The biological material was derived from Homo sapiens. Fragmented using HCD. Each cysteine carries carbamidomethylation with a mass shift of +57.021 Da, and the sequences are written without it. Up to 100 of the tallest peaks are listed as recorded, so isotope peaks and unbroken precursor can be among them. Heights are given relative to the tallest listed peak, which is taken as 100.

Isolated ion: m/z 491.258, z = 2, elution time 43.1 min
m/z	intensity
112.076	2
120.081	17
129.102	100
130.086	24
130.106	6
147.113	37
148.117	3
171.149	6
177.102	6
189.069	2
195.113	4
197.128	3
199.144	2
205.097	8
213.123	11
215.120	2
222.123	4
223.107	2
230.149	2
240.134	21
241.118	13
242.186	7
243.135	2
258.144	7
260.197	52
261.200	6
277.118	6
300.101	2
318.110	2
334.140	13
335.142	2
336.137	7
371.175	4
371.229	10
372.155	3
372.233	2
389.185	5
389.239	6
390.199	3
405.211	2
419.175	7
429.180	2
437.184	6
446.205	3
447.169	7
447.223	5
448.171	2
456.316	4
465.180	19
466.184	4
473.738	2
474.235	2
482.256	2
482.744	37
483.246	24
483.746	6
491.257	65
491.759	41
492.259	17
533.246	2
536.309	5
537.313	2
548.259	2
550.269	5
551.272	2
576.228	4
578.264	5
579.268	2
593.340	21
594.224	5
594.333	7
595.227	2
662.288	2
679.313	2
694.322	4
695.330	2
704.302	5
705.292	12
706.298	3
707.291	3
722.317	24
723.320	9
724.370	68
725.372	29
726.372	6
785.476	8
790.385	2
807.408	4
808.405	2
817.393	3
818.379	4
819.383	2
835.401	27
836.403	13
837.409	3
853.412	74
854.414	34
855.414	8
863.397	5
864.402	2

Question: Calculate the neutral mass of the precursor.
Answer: By the relation M = (m/z − 1.00728) × 2, M is 980.501 Da.

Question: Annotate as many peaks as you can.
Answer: 147.113 [y1], 260.197 [y2], 389.239 [y3], 536.309 [y4], 724.370 [y6], 853.412 [y7], 258.144 [b2], 389.185 [b3], 446.205 [b4], 722.317 [b6], 835.401 [b7], 129.102 [y1-18], 130.086 [y1-17], 242.186 [y2-18], 371.229 [y3-18], 240.134 [b2-18], 241.118 [b2-17], 371.175 [b3-18], 372.155 [b3-17], 429.180 [b4-17], 704.302 [b6-18], 705.292 [b6-17], 817.393 [b7-18], 818.379 [b7-17], 230.149 [a2], 694.322 [a6], 807.408 [a7], 482.256 [prec-18^2+], 482.744 [prec-17^2+], 491.257 [prec^2+], 177.102 [internal-GF-28], 189.069 [internal-MG], 205.097 [internal-GF], 243.135 [internal-EL], 277.118 [internal-FE], 300.101 [internal-EMG-18], 318.110 [internal-EMG], 334.140 [internal-GFE], 336.137 [internal-MGF], 390.199 [internal-FEL], 447.223 [internal-GFEL], 465.180 [internal-EMGF], 120.081 [imm. F], 130.106 [y1-18 iso1], 148.117 [y1 iso1], 261.200 [y2 iso1], 335.142 [internal-GFE iso1], 372.233 [y3-18 iso1], 466.184 [internal-EMGF iso1], 483.246 [prec-17^2+ iso1], 483.746 [prec-17^2+ iso2], 491.759 [prec^2+ iso1], 492.259 [prec^2+ iso2], 537.313 [y4 iso1], 695.330 [a6 iso1], 706.298 [b6-17 iso1], 723.320 [b6 iso1], 725.372 [y6 iso1], 726.372 [y6 iso2], 808.405 [a7 iso1], 819.383 [b7-17 iso1], 836.403 [b7 iso1], 837.409 [b7 iso2], 854.414 [y7 iso1], 855.414 [y7 iso2]

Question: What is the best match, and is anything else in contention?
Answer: KEMGFELK, probability 99%

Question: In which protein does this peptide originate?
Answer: Ubiquitin-associated protein 1 (UBAP1, Q9NZ09), residues 468 to 475.